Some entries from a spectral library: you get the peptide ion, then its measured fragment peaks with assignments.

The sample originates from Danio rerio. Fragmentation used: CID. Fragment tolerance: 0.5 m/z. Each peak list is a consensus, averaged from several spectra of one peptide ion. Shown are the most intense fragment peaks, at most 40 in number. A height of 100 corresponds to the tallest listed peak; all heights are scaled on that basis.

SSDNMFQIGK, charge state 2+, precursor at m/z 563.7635
(592.40,100%) y5
(554.80,99%) p-H2O^2
(555.20,65%)
(317.20,47%) y3
(535.20,35%) b5
(555.80,33%)
(204.00,33%) y2
(593.40,30%) y5 isotope
(445.20,29%) y4
(906.40,29%) b8-NH3
(556.20,27%)
(923.40,25%) b8
(952.40,25%) y8
(518.20,22%) b5-NH3
(723.40,22%) y6
(552.80,20%)
(553.40,20%)
(537.20,19%)
(554.20,19%)
(546.40,19%)
(556.80,18%)
(553.80,17%)
(665.20,17%) b6-NH3
(677.40,17%)
(793.40,16%)
(204.60,16%)
(459.20,15%)
(545.80,15%)
(810.40,15%) b7
(924.60,15%) b8 isotope
(487.00,15%)
(557.40,14%)
(547.40,14%)
(907.40,14%) b8-NH3 isotope
(953.40,14%) y8 isotope
(837.40,14%) y7
(666.20,14%)
(682.20,14%) b6
(519.20,14%)
(549.80,13%)
How sure: confident, 99%

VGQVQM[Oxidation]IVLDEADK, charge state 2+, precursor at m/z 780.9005
(771.40,100%)
(770.80,96%)
(772.40,96%)
(690.40,95%) y6
(773.20,82%)
(1177.60,69%) y10
(733.80,66%)
(462.20,60%) y4
(1049.60,56%) y9
(771.80,54%)
(902.60,50%) y8
(577.40,45%) y5
(756.40,44%)
(789.40,43%) y7
(790.40,43%)
(916.80,42%)
(841.00,41%)
(726.20,41%)
(1178.80,40%)
(692.40,38%)
(774.40,38%)
(1277.80,38%) y11 isotope
(765.60,37%)
(748.40,37%)
(1276.80,37%) y11
(757.80,36%)
(469.00,35%)
(694.00,35%)
(756.00,35%)
(723.20,34%)
(1160.80,34%)
(668.40,32%)
(843.40,31%)
(691.40,30%) y6 isotope
(775.00,30%)
(984.60,29%) b9
(578.20,29%)
(761.60,29%)
(791.40,28%)
(732.60,27%)
How sure: confident, 99%